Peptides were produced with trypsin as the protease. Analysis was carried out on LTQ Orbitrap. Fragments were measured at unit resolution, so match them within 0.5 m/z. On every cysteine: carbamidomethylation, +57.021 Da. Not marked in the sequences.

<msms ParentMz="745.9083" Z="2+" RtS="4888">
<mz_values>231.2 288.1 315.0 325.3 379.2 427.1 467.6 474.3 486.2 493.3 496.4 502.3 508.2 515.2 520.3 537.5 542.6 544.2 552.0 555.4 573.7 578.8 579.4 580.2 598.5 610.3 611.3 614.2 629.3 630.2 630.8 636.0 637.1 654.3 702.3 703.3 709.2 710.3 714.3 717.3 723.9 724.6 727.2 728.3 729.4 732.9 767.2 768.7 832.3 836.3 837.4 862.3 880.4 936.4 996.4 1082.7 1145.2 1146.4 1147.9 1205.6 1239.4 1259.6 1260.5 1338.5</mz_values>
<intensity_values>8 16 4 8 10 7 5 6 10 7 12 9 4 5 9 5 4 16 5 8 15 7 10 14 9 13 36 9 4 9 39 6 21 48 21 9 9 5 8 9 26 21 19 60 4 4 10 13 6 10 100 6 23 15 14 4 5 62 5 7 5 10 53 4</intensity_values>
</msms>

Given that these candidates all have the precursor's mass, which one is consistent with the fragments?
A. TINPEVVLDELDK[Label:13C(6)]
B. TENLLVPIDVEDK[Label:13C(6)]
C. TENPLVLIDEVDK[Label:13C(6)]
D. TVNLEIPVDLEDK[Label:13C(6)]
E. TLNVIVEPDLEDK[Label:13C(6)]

Best fit: C

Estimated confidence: very high, 99%
Ions assigned: 837.4: y7, 1146.4: y10, 1260.5: y11, 654.3: b6, 630.8: y11^2+, 611.3: y5, 880.4: b8, 637.1: b6-17, 573.7: y10^2+, 936.4: y8, 496.4: y4, 767.2: b7, 231.2: b2, 555.4: b5, 1205.6: b11-18, 862.3: b8-18, 1338.5: b12